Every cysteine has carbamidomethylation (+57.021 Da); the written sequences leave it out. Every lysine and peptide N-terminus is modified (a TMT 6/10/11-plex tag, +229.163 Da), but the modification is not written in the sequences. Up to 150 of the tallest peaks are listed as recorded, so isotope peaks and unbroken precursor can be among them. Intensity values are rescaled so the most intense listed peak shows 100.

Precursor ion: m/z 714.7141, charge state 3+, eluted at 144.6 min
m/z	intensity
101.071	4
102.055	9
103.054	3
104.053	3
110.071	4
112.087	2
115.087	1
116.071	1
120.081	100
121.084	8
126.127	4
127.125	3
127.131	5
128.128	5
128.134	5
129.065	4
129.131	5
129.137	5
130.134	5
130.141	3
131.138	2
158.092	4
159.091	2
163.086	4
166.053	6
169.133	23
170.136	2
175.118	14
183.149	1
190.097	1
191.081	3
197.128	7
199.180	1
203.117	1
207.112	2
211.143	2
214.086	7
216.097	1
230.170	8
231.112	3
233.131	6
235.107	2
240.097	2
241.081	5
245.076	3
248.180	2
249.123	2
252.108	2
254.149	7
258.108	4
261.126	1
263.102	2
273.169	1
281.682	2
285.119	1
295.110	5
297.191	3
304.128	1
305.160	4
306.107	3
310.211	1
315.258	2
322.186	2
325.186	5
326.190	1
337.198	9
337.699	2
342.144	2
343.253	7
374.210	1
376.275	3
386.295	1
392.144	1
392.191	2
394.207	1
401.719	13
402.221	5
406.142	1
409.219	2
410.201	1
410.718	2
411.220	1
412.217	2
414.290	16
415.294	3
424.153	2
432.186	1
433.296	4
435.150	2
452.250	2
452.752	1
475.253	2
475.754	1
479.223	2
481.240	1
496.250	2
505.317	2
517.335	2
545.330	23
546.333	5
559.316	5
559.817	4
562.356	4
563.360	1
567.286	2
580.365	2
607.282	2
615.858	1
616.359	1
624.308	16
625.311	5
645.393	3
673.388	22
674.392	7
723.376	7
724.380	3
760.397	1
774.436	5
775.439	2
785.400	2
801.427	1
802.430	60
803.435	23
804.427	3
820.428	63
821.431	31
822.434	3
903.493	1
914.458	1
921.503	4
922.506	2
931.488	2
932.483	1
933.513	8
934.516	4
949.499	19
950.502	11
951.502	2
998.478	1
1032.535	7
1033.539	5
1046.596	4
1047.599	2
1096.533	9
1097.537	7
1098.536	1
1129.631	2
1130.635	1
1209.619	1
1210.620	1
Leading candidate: LAMQEFM(ox)ILPVGASSFR
Confidence: very high
Runners-up: none in contention
Modifications: oxidation on M7
Molecular formula: C94[13C]4H157N22[15N]O26S2
Calculated mass: 2141.1216 Da
Mass error: -0.5 ppm
Precursor neutral mass: 2141.120 Da
Order not fixed by the main ion series: none
Peak identities:
- Q immonium, 101.071
- E immonium, 102.055
- M immonium, 104.053
- R-NH3 immonium, 112.087
- F immonium, 120.081
- F immonium 13C, 121.084
- tag reporter, 126.127
- tag reporter, 127.125
- tag reporter, 127.131
- tag reporter, 128.128
- tag reporter, 128.134
- internal-GA, 129.065
- tag reporter, 129.131
- tag reporter, 129.137
- tag reporter, 130.134
- tag reporter, 130.141
- tag reporter, 131.138
- y1-NH3+, 158.092
- internal-PV-CO, 169.133
- internal-PV-CO 13C, 170.136
- y1+, 175.118
- internal-LP-CO, 183.149
- internal-PV, 197.128
- internal-SF-CO, 207.112
- internal-LP, 211.143
- internal-GAS, 216.097
- tag ion, 230.170
- internal-M(ox)I-CO, 233.131
- internal-SF, 235.107
- internal-QE-H2O, 240.097
- internal-PVG, 254.149
- internal-QE, 258.108
- internal-M(ox)I, 261.126
- internal-FM(ox), 295.110
- y2-NH3+, 305.160
- internal-LPV, 310.211
- a1+, 315.258
- y2+, 322.186
- internal-PVGA, 325.186
- internal-PVGA 13C, 326.190
- b1+, 343.253
- internal-M(ox)IL, 374.210
- a2+, 386.295
- y3-NH3+, 392.191
- internal-EFM(ox)-H2O, 406.142
- y3+, 409.219
- y8++, 410.718
- y8++ 13C, 411.220
- internal-PVGAS, 412.217
- b2+, 414.290
- b2+ 13C, 415.294
- internal-EFM(ox), 424.153
- y4-NH3+, 479.223
- y4+, 496.250
- a3+, 517.335
- b3+, 545.330
- b3+ 13C, 546.333
- y5+, 567.286
- y6-NH3+, 607.282
- y6+, 624.308
- y6+ 13C, 625.311
- a4+, 645.393
- b4+, 673.388
- b4+ 13C, 674.392
- y7+, 723.376
- y7+ 13C, 724.380
- a5+, 774.436
- a5+ 13C, 775.439
- b5-NH3+, 785.400
- b5+, 802.430
- b5+ 13C, 803.435
- y8+, 820.428
- y8+ 13C, 821.431
- y8+ 13C2, 822.434
- a6+, 921.503
- a6+ 13C, 922.506
- b6-H2O+, 931.488
- b6-H2O+ 13C, 932.483
- y9+, 933.513
- y9+ 13C, 934.516
- b6+, 949.499
- b6+ 13C, 950.502
- b6+ 13C2, 951.502
- b7-CH4SO+, 1032.535
- b7-CH4SO+ 13C, 1033.539
- y10+, 1046.596
- y10+ 13C, 1047.599
- b7+, 1096.533
- b7+ 13C, 1097.537
- b7+ 13C2, 1098.536
- y11-CH4SO+, 1129.631
- y11-CH4SO+ 13C, 1130.635
- b8+, 1209.619
- b8+ 13C, 1210.620

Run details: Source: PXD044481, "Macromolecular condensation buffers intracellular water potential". Taxonomy: Mus musculus. Experimental condition: material: primary lung fibroblasts; tmt channels: control, hypoosmotic, hyperosmotic, low temperature, high temperature (duplicates) mixed in one run. enzyme=trypsin. Acquisition: HCD on Q Exactive.